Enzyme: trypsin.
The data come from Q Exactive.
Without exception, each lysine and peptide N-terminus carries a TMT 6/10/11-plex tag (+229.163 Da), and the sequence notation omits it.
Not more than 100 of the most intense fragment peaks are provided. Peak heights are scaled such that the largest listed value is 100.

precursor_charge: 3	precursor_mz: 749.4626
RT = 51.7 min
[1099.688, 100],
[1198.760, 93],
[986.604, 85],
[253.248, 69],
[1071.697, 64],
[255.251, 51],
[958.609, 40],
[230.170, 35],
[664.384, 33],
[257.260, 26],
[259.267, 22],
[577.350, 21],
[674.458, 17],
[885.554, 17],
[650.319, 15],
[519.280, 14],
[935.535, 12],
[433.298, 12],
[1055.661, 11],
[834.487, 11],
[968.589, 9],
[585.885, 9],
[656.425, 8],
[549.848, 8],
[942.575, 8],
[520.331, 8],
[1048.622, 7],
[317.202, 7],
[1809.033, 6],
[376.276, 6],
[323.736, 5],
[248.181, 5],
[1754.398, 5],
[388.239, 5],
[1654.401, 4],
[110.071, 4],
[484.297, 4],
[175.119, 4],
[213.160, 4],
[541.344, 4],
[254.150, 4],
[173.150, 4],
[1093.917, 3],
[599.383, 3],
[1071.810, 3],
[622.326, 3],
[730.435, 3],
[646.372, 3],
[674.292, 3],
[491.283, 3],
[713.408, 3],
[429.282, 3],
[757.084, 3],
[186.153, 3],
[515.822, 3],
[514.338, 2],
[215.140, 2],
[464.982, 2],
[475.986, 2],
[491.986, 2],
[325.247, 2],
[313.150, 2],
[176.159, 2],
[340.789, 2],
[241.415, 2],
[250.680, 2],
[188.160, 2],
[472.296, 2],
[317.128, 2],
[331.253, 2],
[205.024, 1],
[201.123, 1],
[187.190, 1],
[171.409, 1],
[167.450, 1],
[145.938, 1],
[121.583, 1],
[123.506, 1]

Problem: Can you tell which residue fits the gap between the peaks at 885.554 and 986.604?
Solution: With a residue mass of 101.048, threonine (T) matches the gap of 101.050.

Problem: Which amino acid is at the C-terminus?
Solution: It is lysine (K).

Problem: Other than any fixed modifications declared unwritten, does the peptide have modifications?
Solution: No.

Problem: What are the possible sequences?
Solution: SKPNTIVLTGLSGSGK
Chance of being right: 0.99

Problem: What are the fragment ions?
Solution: 201.123 -> internal LS; 213.160 -> internal IV; 215.140 -> internal TI; 230.170 -> intact tag; 313.150 -> internal PNT; 317.202 -> b1; 376.276 -> y1; 433.298 -> y2; 520.331 -> y3; 541.344 -> b6-H2O^2; 577.350 -> y4; 646.372 -> y5-H2O; 656.425 -> b8^2; 664.384 -> y5; 674.458 -> b2; 834.487 -> y7; 885.554 -> b4; 935.535 -> y8; 958.609 -> a5; 968.589 -> b5-H2O; 986.604 -> b5; 1048.622 -> y9; 1071.697 -> a6; 1099.688 -> b6; 1198.760 -> b7

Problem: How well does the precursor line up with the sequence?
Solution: By calculation the m/z is 749.4611, which means an error of +2.0 ppm.

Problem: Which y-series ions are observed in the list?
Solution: y1, y2, y3, y4, y5, y7, y8 and y9.